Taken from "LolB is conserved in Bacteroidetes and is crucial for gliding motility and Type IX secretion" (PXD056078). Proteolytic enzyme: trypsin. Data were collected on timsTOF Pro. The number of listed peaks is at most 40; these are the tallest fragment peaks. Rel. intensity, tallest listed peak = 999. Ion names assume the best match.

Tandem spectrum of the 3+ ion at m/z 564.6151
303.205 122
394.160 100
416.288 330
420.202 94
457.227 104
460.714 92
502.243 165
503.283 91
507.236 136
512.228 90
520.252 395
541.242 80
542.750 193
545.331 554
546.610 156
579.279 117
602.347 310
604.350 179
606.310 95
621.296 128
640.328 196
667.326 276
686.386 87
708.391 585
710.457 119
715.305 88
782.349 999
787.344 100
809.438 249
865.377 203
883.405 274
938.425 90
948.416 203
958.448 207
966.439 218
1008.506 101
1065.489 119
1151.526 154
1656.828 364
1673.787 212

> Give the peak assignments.
303.205 = y3 +VGK; 416.288 = y4 +I; 545.331 = y5 +E; 708.391 = y6 +Y; 809.438 = y7 +T; 520.252 = b4; 667.326 = b5 +F; 782.349 = b6 +D; 883.405 = b7 +T; 1008.506 = y9-NH3; 502.243 = b4-H2O; 865.377 = b7-H2O; 966.439 = b8-H2O; 394.160 = int. TYE

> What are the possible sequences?
RFDTFDTTYEIVGK 99%

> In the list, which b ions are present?
b4, b5, b6 and b7.